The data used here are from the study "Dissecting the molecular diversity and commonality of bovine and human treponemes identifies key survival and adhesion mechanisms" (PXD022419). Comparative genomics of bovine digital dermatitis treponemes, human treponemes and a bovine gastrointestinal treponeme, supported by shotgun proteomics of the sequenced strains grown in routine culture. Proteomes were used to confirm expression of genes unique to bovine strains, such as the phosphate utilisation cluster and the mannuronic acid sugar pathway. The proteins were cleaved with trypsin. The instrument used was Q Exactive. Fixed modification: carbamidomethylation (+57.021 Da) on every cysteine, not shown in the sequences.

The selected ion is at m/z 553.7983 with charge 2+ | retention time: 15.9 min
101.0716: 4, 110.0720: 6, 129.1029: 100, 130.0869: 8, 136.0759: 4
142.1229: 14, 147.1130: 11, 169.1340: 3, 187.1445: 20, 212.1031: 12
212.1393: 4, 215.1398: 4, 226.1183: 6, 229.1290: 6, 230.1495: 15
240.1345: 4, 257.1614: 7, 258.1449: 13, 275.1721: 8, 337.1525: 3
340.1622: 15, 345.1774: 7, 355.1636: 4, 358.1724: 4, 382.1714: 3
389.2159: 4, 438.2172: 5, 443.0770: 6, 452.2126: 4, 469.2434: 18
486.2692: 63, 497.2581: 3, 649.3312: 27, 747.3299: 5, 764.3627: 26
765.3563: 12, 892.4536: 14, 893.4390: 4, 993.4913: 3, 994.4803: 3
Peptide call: ITKDYPNQK - firm
Modified residues: none
Elemental formula: C49H79N13O16
Theoretical neutral mass: 1105.5768 Da
Precursor error: +4.8 ppm
Intensity explained: 82%
Order taken from the database: none
Annotation: Q immonium = 101.0716 | y1-18 = 129.1029 | y1-17 = 130.0869 | Y immonium = 136.0759 | y1 = 147.1130 | a2 = 187.1445 | internal-PN = 212.1031 | internal-TK-18 = 212.1393 | b2 = 215.1398 | internal-TK = 230.1495 | y2-18 = 257.1614 | y2-17 = 258.1449 | y2 = 275.1721 | internal-PNQ = 340.1622 | internal-TKD = 345.1774 | y3 = 389.2159 | y7-17^2 = 438.2172 | y4-17 = 469.2434 | y4 = 486.2692 | y8^2 = 497.2581 | y5 = 649.3312 | y6-17 = 747.3299 | y6 = 764.3627 | y7 = 892.4536